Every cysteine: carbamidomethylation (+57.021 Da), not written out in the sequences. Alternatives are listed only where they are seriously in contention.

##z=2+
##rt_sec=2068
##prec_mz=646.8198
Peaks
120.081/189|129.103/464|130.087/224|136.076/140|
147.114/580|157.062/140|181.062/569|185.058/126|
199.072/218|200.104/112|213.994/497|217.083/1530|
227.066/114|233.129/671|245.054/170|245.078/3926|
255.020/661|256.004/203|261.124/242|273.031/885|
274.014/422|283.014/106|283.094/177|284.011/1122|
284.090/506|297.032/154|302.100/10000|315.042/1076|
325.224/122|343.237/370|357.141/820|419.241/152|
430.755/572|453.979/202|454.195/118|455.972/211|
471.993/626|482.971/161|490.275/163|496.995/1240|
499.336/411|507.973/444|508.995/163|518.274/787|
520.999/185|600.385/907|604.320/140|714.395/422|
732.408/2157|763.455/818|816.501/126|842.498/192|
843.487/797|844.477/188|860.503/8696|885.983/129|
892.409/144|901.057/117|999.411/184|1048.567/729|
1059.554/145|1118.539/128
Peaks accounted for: 147.11 = y1 +K; 343.24 = y3 +PV; 499.34 = y4 +R; 600.39 = y5 +T; 763.46 = y6 +Y; 860.50 = y7 +P; 430.76 = y7^2; 1048.57 = y9 +GM; 245.08 = b2 +DE; 302.10 = b3 +G; 129.10 = y1-H2O; 130.09 = y1-NH3; 325.22 = y3-H2O; 842.50 = y7-H2O; 227.07 = b2-H2O; 284.09 = b3-H2O; 217.08 = a2; 233.13 = internal PY-CO; 261.12 = internal PY; 518.27 = internal PYTR; 714.40 = internal PYTRPV; 136.08 = Imm-Y
Suggested sequence: DEGMPYTRPVK (firm, 99%)
Mods: none
Share of listed intensity explained: 68%
Bonds covered: 8 of 10
Source protein: WD repeat-containing protein 44 (WDR44, Q5JSH3)
Protein positions: 474-484
Stretches of unproven order: D1-E2, P9-V10

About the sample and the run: Source organism: Homo sapiens. Acquired with HCD fragmentation.